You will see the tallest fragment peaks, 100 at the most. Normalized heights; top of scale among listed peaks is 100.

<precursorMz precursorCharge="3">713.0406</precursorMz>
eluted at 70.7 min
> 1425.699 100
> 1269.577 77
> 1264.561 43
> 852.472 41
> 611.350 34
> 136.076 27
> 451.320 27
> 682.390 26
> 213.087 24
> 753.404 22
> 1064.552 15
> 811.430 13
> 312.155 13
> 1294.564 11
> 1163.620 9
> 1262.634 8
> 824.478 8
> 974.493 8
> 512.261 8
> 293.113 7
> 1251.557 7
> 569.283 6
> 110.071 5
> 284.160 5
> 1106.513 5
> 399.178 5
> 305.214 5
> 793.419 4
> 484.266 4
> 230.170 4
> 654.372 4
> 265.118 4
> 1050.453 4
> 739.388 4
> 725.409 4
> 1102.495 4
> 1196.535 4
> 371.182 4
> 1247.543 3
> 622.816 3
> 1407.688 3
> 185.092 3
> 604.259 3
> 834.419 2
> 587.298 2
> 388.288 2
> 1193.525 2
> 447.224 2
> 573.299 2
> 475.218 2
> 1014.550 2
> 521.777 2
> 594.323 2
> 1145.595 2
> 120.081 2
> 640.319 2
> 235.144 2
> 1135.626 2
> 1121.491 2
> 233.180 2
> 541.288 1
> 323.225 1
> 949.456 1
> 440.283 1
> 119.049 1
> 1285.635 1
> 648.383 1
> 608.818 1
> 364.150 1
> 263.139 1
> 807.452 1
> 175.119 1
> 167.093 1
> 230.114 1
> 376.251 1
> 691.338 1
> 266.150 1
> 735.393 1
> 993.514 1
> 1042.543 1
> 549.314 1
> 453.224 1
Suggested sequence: GFGHIGIAVPDVYEAC[Carbamidomethyl]K[TMTpro]
Confidence: very strong, 99%
Elemental formula: C91[13C]7H150N22[15N]2O27S
Precursor mass error: +0.1 ppm
Explained intensity: 45%
Backbone bonds with an ion: 11 of 16
Protein's organism: Rattus norvegicus
Residues the ladder does not order: G1-H4, I7-A8, P10-D11
Identified fragments:
* 110.071 = immonium H
* 120.081 = immonium F
* 136.076 = immonium Y
* 305.214 = tag ion
* 312.155 = int. VPD
* 364.150 = int. YEA
* 371.182 = a4
* 399.178 = b4
* 451.320 = y1
* 475.218 = int. PDVY
* 484.266 = a5
* 512.261 = b5
* 541.288 = a6
* 569.283 = b6
* 594.323 = y2-NH3
* 604.259 = int. PDVYE
* 611.350 = y2
* 682.390 = y3
* 725.409 = a8
* 735.393 = b8-H2O
* 753.404 = b8
* 793.419 = y4-H2O
* 811.430 = y4
* 824.478 = a9
* 852.472 = b9
* 974.493 = y5
* 1064.552 = b11
* 1135.626 = a12
* 1163.620 = b12
* 1285.635 = y8

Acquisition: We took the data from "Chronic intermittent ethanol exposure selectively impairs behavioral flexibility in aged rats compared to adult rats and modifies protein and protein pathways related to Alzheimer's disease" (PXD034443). This one is from Rattus norvegicus. Experimental condition: material: hippocampus; time: young adult (8 weeks old at start); tmt mix: ethanol gavage and water gavage rats; fraction: 24. Protein digestion was performed with trypsin. Acquisition was done on Q Exactive HF.